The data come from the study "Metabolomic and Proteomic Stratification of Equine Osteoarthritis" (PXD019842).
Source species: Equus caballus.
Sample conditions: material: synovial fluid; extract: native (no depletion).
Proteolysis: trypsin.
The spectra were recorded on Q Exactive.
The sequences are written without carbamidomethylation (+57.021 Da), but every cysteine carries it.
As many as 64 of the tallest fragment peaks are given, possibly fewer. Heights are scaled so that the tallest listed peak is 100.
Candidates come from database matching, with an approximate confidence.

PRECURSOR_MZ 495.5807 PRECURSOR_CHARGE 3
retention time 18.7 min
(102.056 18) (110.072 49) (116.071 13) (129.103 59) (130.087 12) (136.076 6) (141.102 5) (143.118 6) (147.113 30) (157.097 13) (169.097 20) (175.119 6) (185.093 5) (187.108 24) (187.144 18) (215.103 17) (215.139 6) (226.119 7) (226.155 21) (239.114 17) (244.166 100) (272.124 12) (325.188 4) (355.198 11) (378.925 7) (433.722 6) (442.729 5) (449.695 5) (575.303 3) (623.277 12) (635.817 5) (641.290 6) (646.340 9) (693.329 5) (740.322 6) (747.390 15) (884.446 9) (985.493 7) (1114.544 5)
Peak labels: 102.06 -> imm. E, 110.07 -> imm. H, 129.10 -> y1-H2O, 130.09 -> y1-NH3, 147.11 -> y1, 157.10 -> int. GV, 187.11 -> y3++, 215.10 -> b2, 226.16 -> y2-H2O, 239.11 -> int. TH, 244.17 -> y2, 272.12 -> b3, 355.20 -> y3-H2O, 433.72 -> y8-H2O++, 442.73 -> y8++, 575.30 -> y5, 635.82 -> y12++, 646.34 -> y6, 693.33 -> y13++, 747.39 -> y7, 884.45 -> y8, 985.49 -> y9, 1114.54 -> y10
Best hit: VDGVETHTATTEPK (99%)
Modified residues: none
Cleavages seen: 12 of 13
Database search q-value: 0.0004
Precursor neutral mass: 1483.720 Da
Specificity: one end was not made by the enzyme
Residues whose order the peaks leave open: none